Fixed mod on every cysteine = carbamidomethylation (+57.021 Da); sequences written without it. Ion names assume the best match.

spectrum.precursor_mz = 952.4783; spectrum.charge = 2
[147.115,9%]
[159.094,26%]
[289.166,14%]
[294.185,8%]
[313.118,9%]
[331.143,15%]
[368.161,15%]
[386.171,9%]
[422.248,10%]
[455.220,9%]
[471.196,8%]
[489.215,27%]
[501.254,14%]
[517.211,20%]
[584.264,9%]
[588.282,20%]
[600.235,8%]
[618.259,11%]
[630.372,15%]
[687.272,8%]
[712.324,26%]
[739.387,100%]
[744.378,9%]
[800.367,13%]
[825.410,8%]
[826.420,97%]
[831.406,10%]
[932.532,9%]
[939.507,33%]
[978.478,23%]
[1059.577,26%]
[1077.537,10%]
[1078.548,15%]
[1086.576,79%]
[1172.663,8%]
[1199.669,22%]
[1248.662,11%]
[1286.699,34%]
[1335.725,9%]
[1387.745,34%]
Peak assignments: 147.115 -> y1+ | 294.185 -> y2+ | 422.248 -> y3+ | 739.387 -> y6+ | 826.420 -> y7+ | 939.507 -> y8+ | 1086.576 -> y9+ | 1199.669 -> y10+ | 1286.699 -> y11+ | 1387.745 -> y12+ | 517.211 -> b5+ | 618.259 -> b6+ | 313.118 -> b4-H2O+ | 800.367 -> b8-H2O+ | 489.215 -> a5+ | 331.143 -> int(SGW) | 159.094 -> imm(W)
Peptide candidates:
1. ADSGWTSIFISPGYQFK, 0.99
PTMs: none
Molecular formula: C90H126N20O26
Theoretical neutral mass: 1902.9152 Da
Matched intensity: 65%
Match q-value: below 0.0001
From protein: S-adenosylmethionine:tRNA ribosyltransferase-isomerase (queA, A0AAW8RC43)
Residues: 274-290
Organism: Carnobacterium divergens
Order taken from the database: A1-W5, P12-Y14
Further peaks fit a co-eluting peptide: EQQIAYLPNAFPISWK [z=2] - 386.171 -> b3+ | 630.372 -> y5+ | 1059.577 -> y9+ | 1172.663 -> y10+ | 1335.725 -> y11+

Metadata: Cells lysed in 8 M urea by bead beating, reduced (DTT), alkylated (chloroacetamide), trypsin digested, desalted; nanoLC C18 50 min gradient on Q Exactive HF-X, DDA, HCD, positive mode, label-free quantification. Sample details: material: bacterial cells; medium: meat simulation medium; time: exponential growth phase. Proteins were subjected to digestion with trypsin. Acquisition details: instrument Q Exactive HF-X, fragmentation HCD.